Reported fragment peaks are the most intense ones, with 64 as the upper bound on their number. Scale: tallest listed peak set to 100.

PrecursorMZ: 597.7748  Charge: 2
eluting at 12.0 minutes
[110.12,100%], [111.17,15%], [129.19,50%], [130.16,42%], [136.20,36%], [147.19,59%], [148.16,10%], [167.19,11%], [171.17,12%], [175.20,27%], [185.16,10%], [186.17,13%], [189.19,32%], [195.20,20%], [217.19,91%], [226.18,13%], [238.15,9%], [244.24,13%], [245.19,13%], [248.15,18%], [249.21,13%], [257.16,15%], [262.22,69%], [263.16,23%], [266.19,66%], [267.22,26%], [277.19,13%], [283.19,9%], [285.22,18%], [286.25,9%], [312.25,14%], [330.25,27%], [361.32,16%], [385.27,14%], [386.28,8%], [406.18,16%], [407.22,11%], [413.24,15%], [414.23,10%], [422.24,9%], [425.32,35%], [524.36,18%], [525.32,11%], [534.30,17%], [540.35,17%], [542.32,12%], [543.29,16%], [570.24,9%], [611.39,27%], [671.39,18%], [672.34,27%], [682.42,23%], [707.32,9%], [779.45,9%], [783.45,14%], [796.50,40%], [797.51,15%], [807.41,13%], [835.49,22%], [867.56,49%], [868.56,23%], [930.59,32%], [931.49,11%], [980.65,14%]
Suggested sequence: AGHFEEYVDK
Assignment confidence: 99%
Other candidates: none found
Modified residues: none | Chemical formula: C54H75N13O18 | Calculated monoisotopic mass: 1193.5353 Da | Error: -0.2 ppm | Intensity explained: 35% | Bonds covered: 7 of 9 | Taxon: Apis mellifera | Precursor neutral mass: 1193.535 Da | Cleavage: one end was not made by the enzyme | Order not shown by the fragments: A1-H3
Peak annotations:
- y1, 147.19
- y2, 262.22
- y3, 361.32
- y4, 524.36
- b3, 266.19
- b4, 413.24
- b5, 542.32
- b6, 671.39
- y2-H2O, 244.24
- b3-H2O, 248.15
- a3, 238.15
- a4, 385.27
- b2 or y1-H2O, 129.19
- immonium H, 110.12
- immonium Y, 136.20

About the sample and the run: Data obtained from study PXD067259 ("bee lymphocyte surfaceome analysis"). Origin (species): Apis mellifera. Recorded for this sample: material: hemocytes; extract: cell-surface tryptic shaving peptides. Digested with trypsin. Instrument and fragmentation method: Orbitrap Exploris 240, HCD. Low-resolution MS/MS; allow 0.5 m/z on fragment masses.